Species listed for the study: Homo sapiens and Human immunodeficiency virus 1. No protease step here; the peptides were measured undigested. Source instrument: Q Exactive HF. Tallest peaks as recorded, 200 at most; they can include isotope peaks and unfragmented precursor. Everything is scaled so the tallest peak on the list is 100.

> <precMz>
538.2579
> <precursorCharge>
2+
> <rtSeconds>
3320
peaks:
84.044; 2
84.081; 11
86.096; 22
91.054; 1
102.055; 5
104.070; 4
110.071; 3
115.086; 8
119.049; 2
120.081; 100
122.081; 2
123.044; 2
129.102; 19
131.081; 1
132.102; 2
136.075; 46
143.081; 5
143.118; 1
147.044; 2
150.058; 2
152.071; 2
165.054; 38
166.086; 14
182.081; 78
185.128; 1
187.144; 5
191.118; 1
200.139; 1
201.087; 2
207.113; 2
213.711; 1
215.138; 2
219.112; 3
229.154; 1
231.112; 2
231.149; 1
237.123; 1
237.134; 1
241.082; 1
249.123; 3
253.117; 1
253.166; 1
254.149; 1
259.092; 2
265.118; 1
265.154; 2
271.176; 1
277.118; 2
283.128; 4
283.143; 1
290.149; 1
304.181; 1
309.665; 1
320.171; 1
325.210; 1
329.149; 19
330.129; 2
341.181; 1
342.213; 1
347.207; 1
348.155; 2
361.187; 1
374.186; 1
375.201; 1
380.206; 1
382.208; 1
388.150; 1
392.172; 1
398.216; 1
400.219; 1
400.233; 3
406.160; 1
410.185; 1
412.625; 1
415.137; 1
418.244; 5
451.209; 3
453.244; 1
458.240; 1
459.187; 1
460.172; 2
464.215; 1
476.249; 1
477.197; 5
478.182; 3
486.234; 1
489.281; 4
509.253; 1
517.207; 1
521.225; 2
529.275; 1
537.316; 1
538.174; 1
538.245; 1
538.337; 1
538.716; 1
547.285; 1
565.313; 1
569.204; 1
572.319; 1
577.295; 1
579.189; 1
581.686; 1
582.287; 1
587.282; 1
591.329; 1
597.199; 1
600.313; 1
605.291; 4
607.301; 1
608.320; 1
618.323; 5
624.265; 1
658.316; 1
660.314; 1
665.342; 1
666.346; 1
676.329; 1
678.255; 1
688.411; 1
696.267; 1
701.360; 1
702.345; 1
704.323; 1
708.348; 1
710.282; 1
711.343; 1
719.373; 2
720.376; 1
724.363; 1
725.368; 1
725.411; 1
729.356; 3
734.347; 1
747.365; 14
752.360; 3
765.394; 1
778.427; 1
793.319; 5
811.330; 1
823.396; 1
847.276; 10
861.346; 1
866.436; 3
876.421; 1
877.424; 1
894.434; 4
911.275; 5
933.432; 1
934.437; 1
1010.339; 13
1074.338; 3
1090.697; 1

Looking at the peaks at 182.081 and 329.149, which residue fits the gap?
Observed 147.068, residue mass 147.068, matched to phenylalanine (F).

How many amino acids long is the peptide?
Peptide length = 9 residues.

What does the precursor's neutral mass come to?
From (m/z − 1.00728) × 2 we get 1074.501 Da.

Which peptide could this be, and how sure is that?
AAKFAEEFY
Match confidence: very strong, 99%

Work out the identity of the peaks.
y1	182.081
y2	329.149
y7	933.432
b2	143.081
b3	271.176
b4	418.244
b5	489.281
b6	618.323
b6^2	309.665
b7	747.365
b7^2	374.186
b8	894.434
b3-H2O	253.166
b3-NH3	254.149
b4-H2O	400.233
b6-H2O	600.313
b7-H2O	729.356
b8-H2O	876.421
a2	115.086
a7	719.373
a8	866.436
FA-CO internal	191.118
AK internal	200.139
AE internal	201.087
FA internal	219.112
EE-H2O internal	241.082
EF-CO internal	249.123
EE internal	259.092
EF internal	277.118
AEE internal	330.129
AKF internal	347.207
FAE internal	348.155
EEF-H2O internal	388.150
EEF internal	406.160
KFAE internal	476.249
FAEE internal	477.197
Imm-E-H2O	84.044
Imm-K-NH3	84.081
Imm-E	102.055
Imm-F	120.081
Imm-Y	136.075
a7+i	720.376
b8-H2O+i	877.424
y7+i	934.437

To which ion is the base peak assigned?
m/z 120.081 = Imm-F; the immonium ion of phenylalanine.

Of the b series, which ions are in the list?
b2, b3, b4, b5, b6, b7 and b8.

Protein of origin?
Cell division cycle-associated 7-like protein (CDCA7L, Q96GN5, Homo sapiens), residues 290 to 298.

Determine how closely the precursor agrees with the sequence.
The deviation from the calculated m/z of 538.2584 is -0.9 ppm.